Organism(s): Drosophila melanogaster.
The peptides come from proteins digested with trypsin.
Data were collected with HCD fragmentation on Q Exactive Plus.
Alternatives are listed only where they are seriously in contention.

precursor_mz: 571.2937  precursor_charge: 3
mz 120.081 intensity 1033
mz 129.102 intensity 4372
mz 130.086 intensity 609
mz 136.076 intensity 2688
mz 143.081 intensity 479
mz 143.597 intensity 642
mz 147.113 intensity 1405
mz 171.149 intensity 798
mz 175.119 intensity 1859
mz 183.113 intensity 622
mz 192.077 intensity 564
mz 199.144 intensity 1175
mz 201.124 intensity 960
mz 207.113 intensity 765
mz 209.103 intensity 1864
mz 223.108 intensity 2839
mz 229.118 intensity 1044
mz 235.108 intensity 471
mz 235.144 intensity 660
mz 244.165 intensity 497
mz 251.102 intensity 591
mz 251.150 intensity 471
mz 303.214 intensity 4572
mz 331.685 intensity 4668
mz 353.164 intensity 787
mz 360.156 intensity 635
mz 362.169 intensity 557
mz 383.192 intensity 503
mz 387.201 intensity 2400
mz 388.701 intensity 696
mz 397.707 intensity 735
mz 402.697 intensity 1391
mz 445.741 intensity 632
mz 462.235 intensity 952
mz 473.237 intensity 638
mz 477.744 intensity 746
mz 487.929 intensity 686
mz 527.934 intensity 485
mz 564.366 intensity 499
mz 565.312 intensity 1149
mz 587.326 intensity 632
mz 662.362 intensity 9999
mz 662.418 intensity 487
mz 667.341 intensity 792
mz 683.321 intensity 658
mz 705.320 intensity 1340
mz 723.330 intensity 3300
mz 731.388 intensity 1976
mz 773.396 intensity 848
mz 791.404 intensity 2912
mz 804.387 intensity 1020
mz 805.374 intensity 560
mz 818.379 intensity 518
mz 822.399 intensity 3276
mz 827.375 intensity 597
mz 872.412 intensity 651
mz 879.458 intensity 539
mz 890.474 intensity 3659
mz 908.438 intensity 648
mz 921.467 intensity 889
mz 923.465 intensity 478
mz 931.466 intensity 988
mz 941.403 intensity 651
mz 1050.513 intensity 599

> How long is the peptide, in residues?
Residue count: 14.

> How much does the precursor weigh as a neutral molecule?
That works out to 1710.859 Da: (m/z − 1.00728) × 3.

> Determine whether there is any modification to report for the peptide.
No reportable modification.

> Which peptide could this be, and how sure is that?
SYKDQTVVEPFDKR
Est. probability: 0.99

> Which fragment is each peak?
175.119 (y1 +R) | 303.214 (y2 +K) | 565.312 (y4 +FD) | 662.362 (y5 +P) | 331.685 (y5^2+) | 791.404 (y6 +E) | 890.474 (y7 +V) | 445.741 (y7^2+) | 667.341 (y11^2+) | 731.388 (y12^2+ +K) | 487.929 (y12^3+) | 251.102 (b2 +SY) | 723.330 (b6) | 362.169 (b6^2+) | 822.399 (b7 +V) | 921.467 (b8 +V) | 1050.513 (b9 +E) | 143.597 (y2-17^2+) | 773.396 (y6-18) | 387.201 (y6-18^2+) | 353.164 (b6-18^2+) | 804.387 (b7-18) | 805.374 (b7-17) | 402.697 (b7-18^2+) | 223.108 (a2) | 171.149 (int. VV-28) | 183.113 (int. TV-18) | 199.144 (int. VV) | 201.124 (int. TV) | 229.118 (int. VE) | 360.156 (int. PFD) | 473.237 (int. KDQT) | 120.081 (immonium F) | 136.076 (immonium Y)